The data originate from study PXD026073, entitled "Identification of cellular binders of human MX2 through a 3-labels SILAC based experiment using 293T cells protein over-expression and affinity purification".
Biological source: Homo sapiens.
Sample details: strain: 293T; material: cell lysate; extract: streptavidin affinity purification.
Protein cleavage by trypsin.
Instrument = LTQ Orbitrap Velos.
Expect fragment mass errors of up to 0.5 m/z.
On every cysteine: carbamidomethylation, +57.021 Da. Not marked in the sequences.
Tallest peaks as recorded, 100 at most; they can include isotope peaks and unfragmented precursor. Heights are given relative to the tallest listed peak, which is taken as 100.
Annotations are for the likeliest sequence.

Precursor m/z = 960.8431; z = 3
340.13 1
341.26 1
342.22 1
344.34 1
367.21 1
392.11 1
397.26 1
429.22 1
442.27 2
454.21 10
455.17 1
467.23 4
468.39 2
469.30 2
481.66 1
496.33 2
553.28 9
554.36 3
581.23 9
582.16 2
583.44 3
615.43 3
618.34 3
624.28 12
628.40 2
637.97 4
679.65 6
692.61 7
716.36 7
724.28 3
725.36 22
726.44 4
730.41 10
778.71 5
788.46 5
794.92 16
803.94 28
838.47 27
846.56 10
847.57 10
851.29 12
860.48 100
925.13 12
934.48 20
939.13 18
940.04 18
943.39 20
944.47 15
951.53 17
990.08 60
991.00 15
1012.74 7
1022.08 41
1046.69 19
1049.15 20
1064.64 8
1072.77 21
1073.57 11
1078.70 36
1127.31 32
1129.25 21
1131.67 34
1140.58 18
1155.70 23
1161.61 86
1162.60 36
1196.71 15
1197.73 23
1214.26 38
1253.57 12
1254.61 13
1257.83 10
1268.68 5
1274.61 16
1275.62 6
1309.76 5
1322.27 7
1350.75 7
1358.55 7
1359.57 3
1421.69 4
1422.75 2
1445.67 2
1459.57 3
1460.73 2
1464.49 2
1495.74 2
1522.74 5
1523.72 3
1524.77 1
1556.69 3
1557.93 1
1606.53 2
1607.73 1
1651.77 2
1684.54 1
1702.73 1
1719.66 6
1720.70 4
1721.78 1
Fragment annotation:
* 454.21 = y(4)
* 553.28 = y(5) +V
* 624.28 = y(6) +A
* 725.36 = y(7) +T
* 838.47 = y(8) +L
* 951.53 = y(9) +L
* 1064.64 = y(10) +L
* 1161.61 = y(11) +P
* 1274.61 = y(12) +L
* 637.97 = y(12)++
* 1421.69 = y(13) +M(+15.99)
* 1522.74 = y(14) +T
* 467.23 = b(4)
* 615.43 = b(12)++
* 1358.55 = b(13) +E
* 1459.57 = b(14) +T
* 1606.53 = b(15) +M(+15.99)
* 803.94 = b(15)++
* 1719.66 = b(16) +L
* 860.48 = b(16)++
* 1022.08 = b(19)++ +PLL
* 1078.70 = b(20)++ +L
* 1129.25 = b(21)++ +T
* 1214.26 = b(23)++ +AV
* 1322.27 = b(25)++ +SE
* 1350.75 = b(26)++ +G
* 1046.69 = y(10)-H2O
* 794.92 = b(15)-H2O++
* 1155.70 = b(22)-H2O++
* 730.41 = b(14)++ or a(7)
* 934.48 = y(9)-NH3 or a(9)
* 1257.83 = b(24)++ or y(12)-NH3
* 455.17 = y(4) isotope
* 468.39 = b(4) isotope
* 554.36 = y(5) isotope
* 726.44 = y(7) isotope
* 1162.60 = y(11) isotope
* 1275.62 = y(12) isotope
* 1359.57 = b(13) isotope
* 1422.75 = y(13) isotope
* 1460.73 = b(14) isotope
* 1523.72 = y(14) isotope
* 1720.70 = b(16) isotope
Interpretation: CGSR(+6.02)PPPGFPGLETM(+15.99)LPLLLTAVSEGR(+6.02) (prob. 99%)
Modified residues: a heavy SILAC label on R4, oxidation on M15 and a heavy SILAC label on R27
Calculated monoisotopic mass: 2879.5076 Da
Share of listed intensity explained: 58%
Protein: Multifunctional protein CAD (CAD, P27708)
Residues: 1696-1722
Organism: Homo sapiens
Observed mass: 2879.507 Da